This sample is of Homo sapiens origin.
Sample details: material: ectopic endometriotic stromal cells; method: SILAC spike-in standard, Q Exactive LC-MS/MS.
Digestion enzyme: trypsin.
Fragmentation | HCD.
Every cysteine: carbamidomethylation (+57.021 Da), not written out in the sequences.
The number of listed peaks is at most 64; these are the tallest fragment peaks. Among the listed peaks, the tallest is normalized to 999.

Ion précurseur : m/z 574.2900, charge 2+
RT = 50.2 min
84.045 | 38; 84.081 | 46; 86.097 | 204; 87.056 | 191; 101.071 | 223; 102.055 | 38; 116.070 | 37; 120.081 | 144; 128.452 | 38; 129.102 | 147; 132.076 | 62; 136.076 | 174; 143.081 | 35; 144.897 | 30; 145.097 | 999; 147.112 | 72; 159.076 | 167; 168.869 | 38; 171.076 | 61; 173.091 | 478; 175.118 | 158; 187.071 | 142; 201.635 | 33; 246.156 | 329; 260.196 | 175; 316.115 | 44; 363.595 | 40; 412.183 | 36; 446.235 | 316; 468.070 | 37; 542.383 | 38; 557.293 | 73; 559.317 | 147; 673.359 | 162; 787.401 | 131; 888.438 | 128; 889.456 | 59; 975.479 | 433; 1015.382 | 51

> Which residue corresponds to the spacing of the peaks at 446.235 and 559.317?
gap=113.082; residue=leucine or isoleucine (L/I); residue mass=113.084

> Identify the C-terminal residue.
Arginine (R).

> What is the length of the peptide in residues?
Peptide length = 11 residues.

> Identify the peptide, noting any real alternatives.
TASTNNIAQ(deam)AR - almost certain, 99%

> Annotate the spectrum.
86.097  immonium L/I
87.056  immonium N
145.097  a2
159.076  internal AS
173.091  b2
175.118  y1
246.156  y2
446.235  y4
559.317  y5
673.359  y6
787.401  y7
975.479  y9

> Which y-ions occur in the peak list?
y1, y2, y4, y5, y6, y7 and y9.